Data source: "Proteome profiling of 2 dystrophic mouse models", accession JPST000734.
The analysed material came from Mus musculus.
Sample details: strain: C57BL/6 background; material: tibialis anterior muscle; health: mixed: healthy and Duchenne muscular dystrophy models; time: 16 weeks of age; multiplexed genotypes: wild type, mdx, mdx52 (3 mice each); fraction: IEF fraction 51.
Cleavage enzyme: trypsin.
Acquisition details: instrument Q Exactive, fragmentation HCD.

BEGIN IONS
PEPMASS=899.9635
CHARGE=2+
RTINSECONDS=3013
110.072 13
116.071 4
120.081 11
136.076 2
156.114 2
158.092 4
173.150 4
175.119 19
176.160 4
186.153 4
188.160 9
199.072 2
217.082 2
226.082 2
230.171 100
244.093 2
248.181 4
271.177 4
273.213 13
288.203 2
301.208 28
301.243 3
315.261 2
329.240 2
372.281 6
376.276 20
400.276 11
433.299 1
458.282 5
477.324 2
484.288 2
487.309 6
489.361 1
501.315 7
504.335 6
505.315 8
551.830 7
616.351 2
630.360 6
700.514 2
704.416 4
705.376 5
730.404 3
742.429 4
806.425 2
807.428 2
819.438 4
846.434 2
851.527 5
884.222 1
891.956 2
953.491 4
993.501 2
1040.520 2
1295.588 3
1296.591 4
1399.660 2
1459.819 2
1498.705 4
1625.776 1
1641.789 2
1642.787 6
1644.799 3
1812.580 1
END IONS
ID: (tmt)-AVSW(diox)TFSEENVIR - 0.90
Modifications: a TMT 6/10/11-plex tag on the N-terminus and dioxidation on W4
Elemental formula: C77[13C]4H124N19[15N]O26
Precursor error: +1.3 ppm
Intensity explained: 61%
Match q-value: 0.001
Taxon: Mus musculus
Neutral mass: 1797.912 Da
Peak labels:
120.081 immonium F
158.092 y1-NH3
175.119 y1
230.171 tag ion
271.177 y2-NH3
273.213 a1
288.203 y2
301.208 b1
372.281 a2
400.276 b2
484.288 y4-NH3
487.309 b3
501.315 y4
630.360 y5
705.376 b4
806.425 b5
846.434 y7
953.491 b6
993.501 y8
1040.520 b7
1295.588 y10-NH3
1296.591 y10-NH3 isotope
1399.660 y11